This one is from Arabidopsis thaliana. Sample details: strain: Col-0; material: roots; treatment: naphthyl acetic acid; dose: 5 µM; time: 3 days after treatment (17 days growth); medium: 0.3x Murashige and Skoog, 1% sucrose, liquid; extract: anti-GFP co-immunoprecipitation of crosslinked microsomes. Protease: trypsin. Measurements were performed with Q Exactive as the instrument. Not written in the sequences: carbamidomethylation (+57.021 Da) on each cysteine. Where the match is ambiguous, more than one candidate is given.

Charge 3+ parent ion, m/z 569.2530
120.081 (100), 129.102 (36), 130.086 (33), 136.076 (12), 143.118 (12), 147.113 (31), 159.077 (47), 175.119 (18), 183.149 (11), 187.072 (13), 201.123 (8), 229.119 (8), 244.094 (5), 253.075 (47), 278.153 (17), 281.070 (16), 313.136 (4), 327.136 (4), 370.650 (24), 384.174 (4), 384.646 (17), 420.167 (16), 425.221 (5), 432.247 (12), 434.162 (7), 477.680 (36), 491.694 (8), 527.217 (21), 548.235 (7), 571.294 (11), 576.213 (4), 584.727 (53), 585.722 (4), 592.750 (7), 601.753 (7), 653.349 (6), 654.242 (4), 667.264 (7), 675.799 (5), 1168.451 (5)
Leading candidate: DAGIFPEADVDLFMK plus a calcium ion in place of two protons (+37.947 Da), site not determined (90%)
Observed mass: 1704.737 Da
Assigned peaks:
* 120.081 = Imm-F
* 159.077 = a2
* 129.102 = y1-18
* 130.086 = y1-17
* 147.113 = y1
* 278.153 = y2
* 187.072 = b2
* 592.750 = y10-18^2
* 601.753 = y10^2
* 425.221 = y3
* 1168.451 = b11
* 244.094 = b3